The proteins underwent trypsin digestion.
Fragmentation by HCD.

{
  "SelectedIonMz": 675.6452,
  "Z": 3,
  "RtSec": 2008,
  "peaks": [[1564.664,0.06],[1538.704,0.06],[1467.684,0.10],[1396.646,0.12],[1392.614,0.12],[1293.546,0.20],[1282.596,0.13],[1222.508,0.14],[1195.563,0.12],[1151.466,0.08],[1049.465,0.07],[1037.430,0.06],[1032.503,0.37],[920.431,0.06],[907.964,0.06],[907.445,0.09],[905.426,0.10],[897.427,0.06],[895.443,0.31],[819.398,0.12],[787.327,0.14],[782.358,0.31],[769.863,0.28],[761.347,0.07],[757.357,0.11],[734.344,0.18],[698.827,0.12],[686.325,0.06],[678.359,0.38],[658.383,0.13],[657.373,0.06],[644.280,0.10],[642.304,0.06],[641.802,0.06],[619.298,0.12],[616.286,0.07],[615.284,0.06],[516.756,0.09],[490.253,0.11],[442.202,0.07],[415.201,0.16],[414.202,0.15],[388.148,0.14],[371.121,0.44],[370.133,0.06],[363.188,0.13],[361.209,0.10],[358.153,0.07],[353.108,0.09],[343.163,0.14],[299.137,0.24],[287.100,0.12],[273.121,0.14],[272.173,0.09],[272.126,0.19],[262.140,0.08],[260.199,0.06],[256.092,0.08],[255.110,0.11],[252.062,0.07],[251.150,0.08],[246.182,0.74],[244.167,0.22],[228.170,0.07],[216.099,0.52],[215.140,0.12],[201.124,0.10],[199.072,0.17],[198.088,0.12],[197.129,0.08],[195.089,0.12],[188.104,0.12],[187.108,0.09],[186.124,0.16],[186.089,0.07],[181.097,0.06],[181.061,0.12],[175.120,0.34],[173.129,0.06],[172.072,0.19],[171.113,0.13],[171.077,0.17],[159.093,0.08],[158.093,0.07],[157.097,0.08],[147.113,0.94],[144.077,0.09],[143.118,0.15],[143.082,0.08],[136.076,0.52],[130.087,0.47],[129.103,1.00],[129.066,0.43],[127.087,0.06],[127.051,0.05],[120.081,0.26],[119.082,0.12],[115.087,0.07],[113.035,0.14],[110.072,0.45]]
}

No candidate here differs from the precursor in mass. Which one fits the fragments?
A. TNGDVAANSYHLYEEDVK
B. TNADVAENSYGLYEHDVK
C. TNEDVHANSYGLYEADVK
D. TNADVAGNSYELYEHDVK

A, TNGDVAANSYHLYEEDVK. b and y ions with a match: 23 for A, 5 for B, 5 for C and 12 for D.

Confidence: confident
Ions assigned: 110.07 [imm. H]; 115.09 [internal AA-CO]; 129.10 [y1-H2O]; 130.09 [y1-NH3]; 136.08 [imm. Y]; 143.08 [internal AA]; 143.12 [internal VA-CO]; 144.08 [internal NG-CO]; 147.11 [y1]; 158.09 [internal AN-CO]; 171.11 [internal VA]; 172.07 [internal NG]; 186.09 [internal AN]; 188.10 [a2]; 198.09 [b2-H2O]; 199.07 [b2-NH3]; 216.10 [b2]; 228.17 [y2-H2O]; 246.18 [y2]; 251.15 [internal HL]; 255.11 [b3-H2O]; 256.09 [b3-NH3]; 272.13 [internal GDV]; 273.12 [b3]; 287.10 [internal NGD]; 343.16 [internal GDVA]; 361.21 [y3]; 370.13 [b4-H2O]; 371.12 [b4-NH3]; 388.15 [b4]; 490.25 [y4]; 516.76 [y8++]; 619.30 [y5]; 641.80 [y10++]; 642.30 [y10++ isotope]; 698.83 [y11++]; 734.34 [y12++]; 761.35 [y13-NH3++]; 769.86 [y13++]; 782.36 [y6]; 819.40 [y14++]; 895.44 [y7]; 905.43 [y16++]; 1032.50 [y8]; 1195.56 [y9]; 1282.60 [y10]; 1396.65 [y11]; 1467.68 [y12]; 1538.70 [y13]